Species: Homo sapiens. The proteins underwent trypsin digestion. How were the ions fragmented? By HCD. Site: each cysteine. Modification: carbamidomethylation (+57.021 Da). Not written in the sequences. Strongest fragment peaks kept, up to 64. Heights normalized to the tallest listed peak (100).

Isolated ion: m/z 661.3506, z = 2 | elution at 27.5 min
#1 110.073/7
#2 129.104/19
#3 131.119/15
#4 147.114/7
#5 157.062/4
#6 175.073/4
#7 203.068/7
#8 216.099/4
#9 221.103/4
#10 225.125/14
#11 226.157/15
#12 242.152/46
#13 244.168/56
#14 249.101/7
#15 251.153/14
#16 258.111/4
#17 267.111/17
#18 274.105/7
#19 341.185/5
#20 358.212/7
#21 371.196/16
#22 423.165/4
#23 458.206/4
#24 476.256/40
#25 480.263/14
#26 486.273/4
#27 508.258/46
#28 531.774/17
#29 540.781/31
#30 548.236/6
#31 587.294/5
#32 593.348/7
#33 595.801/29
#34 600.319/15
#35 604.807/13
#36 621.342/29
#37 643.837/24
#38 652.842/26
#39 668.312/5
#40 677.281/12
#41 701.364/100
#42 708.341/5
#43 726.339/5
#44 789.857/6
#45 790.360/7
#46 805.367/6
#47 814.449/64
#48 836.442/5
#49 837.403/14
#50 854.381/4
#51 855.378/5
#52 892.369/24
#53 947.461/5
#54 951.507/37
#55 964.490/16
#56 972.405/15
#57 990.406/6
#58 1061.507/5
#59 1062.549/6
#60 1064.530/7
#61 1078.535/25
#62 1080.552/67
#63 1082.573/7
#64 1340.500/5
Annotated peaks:
- y1 +K, 147.114
- y2 +P, 244.168
- y3 +N, 358.212
- y4 +Q, 486.273
- y5 +N, 600.319
- y6 +T, 701.364
- y7 +I, 814.449
- y8 +H, 951.507
- y8++, 476.256
- y9 +E, 1080.552
- y9++, 540.781
- y10++ +Q, 604.807
- b2 +IQ, 242.152
- b3 +E, 371.196
- b4 +H, 508.258
- b5 +I, 621.342
- b7 +TN, 836.442
- b8 +Q, 964.490
- b9 +N, 1078.535
- y1-H2O, 129.104
- y2-H2O, 226.157
- y3-NH3, 341.185
- y9-H2O, 1062.549
- y9-H2O++, 531.774
- y10-H2O++, 595.801
- b2-NH3, 225.125
- b8-NH3, 947.461
- b9-NH3, 1061.507
- a4, 480.263
- a5, 593.348
- precursor-NH3++, 652.842
- internal TN, 216.099
- internal EH-H2O, 249.101
- internal HI, 251.153
- internal QE, 258.111
- internal EH, 267.111
- internal TNQN, 458.206
- Imm-H, 110.073
Candidates, best first:
#1 IQEHITNQNPK: secure
Modified residues: none
Calculated monoisotopic mass: 1320.6786 Da
Precursor error: +6.1 ppm
Bonds covered: 10 of 10
Protein: Carbohydrate sulfotransferase 9 (CHST9, Q7L1S5)
Order taken from the database: none